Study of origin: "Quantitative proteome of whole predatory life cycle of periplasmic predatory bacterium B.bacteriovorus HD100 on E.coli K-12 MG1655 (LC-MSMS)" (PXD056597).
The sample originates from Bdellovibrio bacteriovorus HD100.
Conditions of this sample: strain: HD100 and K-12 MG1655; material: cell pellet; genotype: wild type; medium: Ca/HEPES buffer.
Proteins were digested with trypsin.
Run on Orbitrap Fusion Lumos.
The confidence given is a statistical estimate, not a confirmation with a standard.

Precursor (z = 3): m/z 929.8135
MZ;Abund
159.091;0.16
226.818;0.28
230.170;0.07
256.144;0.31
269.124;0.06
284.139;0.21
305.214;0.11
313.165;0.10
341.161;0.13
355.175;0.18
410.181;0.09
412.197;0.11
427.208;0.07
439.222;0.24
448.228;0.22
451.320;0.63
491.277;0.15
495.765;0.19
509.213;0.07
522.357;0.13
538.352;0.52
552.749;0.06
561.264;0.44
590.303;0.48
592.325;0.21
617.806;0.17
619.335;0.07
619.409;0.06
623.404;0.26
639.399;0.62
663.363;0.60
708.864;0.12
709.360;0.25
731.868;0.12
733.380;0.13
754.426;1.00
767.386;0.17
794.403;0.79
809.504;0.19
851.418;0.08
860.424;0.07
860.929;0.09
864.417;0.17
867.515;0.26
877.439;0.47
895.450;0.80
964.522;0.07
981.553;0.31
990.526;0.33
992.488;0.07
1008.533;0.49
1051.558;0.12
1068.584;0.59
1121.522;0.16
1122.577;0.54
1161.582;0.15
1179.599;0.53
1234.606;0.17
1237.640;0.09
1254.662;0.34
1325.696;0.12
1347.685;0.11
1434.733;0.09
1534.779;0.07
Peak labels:
m/z 451.320: y1+
m/z 538.352: y2+
m/z 639.399: y3+
m/z 754.426: y4+
m/z 867.515: y5+
m/z 981.553: y6+
m/z 1068.584: y7+
m/z 1254.662: y8+
m/z 1325.696: y9+
m/z 491.277: b2+
m/z 592.325: b3+
m/z 663.363: b4+
m/z 794.403: b5+
m/z 895.450: b6+
m/z 1008.533: b7+
m/z 1122.577: b8+
m/z 1179.599: b9+
m/z 964.522: y6-NH3+
m/z 1051.558: y7-NH3+
m/z 1237.640: y8-NH3+
m/z 877.439: b6-H2O+
m/z 990.526: b7-H2O+
m/z 1161.582: b9-H2O+
m/z 256.144: int(PW-CO)
m/z 269.124: int(NGP)
m/z 284.139: int(PW)
m/z 341.161: int(GPW)
m/z 355.175: int(PWA)
m/z 412.197: int(GPWA)
m/z 159.091: imm W
m/z 305.214: intact tag
Suggested sequence: (tmtpro)-GETAMTINGPWAWSNIDTSK(tmtpro)
How sure: 99%
Chemical formula: C111[13C]14H193N27[15N]4O38S
Calculated monoisotopic mass: 2786.4195 Da
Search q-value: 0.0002
Organism: Escherichia coli
Neutral mass: 2786.419 Da